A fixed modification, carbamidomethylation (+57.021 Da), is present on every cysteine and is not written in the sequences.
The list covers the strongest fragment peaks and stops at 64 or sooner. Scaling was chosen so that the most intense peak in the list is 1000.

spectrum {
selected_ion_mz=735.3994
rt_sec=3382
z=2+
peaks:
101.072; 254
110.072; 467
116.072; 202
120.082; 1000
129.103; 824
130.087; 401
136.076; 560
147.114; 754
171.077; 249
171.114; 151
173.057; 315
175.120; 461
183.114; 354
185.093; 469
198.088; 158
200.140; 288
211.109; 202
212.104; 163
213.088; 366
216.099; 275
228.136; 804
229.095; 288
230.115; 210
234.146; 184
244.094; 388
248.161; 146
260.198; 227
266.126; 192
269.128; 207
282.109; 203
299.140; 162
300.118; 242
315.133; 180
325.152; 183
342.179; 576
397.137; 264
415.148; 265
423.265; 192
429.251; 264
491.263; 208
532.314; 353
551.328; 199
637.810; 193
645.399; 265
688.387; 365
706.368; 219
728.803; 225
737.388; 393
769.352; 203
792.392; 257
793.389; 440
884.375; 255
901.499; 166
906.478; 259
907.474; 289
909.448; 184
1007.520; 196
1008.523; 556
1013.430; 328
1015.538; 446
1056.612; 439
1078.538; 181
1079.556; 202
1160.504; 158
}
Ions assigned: 147.114 = y1 +K | 260.198 = y2 +L | 423.265 = y3 +Y | 551.328 = y4 +Q | 688.387 = y5 +H | 901.499 = y7 +NV | 1015.538 = y8 +N | 228.136 = b2 +LN | 342.179 = b3 +N | 129.103 = y1-H2O | 130.087 = y1-NH3 | 211.109 = b2-NH3 | 325.152 = b3-NH3 | 200.140 = a2 | 101.072 = imm. Q | 110.072 = imm. H | 136.076 = imm. Y
Candidate: LNNLNNVHQYLK (confidence 0.99)
Formula: C65H104N20O19
Calculated monoisotopic mass: 1468.7787 Da
Precursor mass error: +3.8 ppm
Explained intensity: 34%
Bonds covered: 9 of 11
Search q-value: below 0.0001
Protein: ATP synthase assembly factor FMC1, mitochondrial (CAALFM_C109620CA, Q5APE0)
Location: 106-117
Species: Candida albicans
Measured neutral mass: 1468.784 Da
Residues the ladder does not order: L1-N2, N6-V7

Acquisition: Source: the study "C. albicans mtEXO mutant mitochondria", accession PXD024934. The sample originates from Candida albicans. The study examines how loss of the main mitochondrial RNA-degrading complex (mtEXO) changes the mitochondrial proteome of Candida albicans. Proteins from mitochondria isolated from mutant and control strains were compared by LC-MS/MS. Proteolysis was carried out with trypsin. The peptide ions were fragmented by HCD; the mass spectrometer was LTQ Orbitrap Elite.